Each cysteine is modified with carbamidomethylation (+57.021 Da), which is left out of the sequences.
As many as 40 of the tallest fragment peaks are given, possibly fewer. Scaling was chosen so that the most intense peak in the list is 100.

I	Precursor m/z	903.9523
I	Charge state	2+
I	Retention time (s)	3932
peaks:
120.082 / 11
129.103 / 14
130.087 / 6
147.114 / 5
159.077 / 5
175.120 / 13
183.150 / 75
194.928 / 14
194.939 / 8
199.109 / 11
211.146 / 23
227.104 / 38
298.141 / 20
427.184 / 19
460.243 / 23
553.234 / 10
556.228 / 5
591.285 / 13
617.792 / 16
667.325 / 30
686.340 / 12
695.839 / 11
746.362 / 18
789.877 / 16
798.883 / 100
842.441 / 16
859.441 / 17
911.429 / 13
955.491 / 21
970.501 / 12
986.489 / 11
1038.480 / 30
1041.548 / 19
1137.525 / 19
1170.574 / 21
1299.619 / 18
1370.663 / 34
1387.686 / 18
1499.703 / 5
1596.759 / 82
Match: PIPEAEEAQRPEPVGTS
Confidence in the match: 0.99
Modified residues: none | Error: +5.8 ppm | Backbone bonds with an ion: 10 of 16 | Protein match: Epidermal growth factor receptor kinase substrate 8-like protein 1 (EPS8L1, Q8TE68) | Species: Homo sapiens
Ions assigned: {"internal-GT": 159.077, "a2": 183.150, "internal-PE-28": 199.109, "b2": 211.146, "internal-PE": 227.104, "internal-PEA": 298.141, "internal-PEAE": 427.184, "y5": 460.243, "internal-PEAEE": 556.228, "y7": 686.340, "y15-18^2": 789.877, "y15^2": 798.883, "y8": 842.441, "y9": 970.501, "y10": 1041.548, "y11": 1170.574, "y12": 1299.619, "y13": 1370.663, "y14": 1499.703, "y15": 1596.759}

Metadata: Origin (species): Homo sapiens. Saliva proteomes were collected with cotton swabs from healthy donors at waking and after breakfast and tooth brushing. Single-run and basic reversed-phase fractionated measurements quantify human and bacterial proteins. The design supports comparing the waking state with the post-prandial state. Experimental condition: material: saliva; clinical group: healthy; fraction: 7. Precursor fragmentation: HCD.